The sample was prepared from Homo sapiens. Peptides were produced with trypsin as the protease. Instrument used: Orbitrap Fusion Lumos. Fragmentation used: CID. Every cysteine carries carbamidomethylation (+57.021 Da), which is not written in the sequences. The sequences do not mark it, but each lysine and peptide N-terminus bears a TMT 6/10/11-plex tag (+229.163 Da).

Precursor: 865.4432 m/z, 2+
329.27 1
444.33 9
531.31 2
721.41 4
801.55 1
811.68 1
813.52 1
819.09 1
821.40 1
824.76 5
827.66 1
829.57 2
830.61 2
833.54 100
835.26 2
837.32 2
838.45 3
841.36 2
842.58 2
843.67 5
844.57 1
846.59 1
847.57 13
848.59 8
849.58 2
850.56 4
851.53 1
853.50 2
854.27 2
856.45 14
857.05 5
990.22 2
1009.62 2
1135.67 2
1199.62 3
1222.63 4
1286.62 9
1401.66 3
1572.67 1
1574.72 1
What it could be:
1) VDSPM[Oxidation]AYSSNGK [90%]
Formula: C68[13C]8H122N16[15N]2O25S; Calculated mass: 1728.8758 Da; Source protein: Occludin (OCLN, Q16625); Position in protein: 319-330; Protein's organism: Homo sapiens; Neutral mass: 1728.872 Da; Stretches of unproven order: P4-Y7, S8-K12
Assignments:
531.31  b3
721.41  y5
856.45  precursor-H2O 2+
1199.62  y9
1222.63  y10-CH4SO
1286.62  y10
1401.66  y11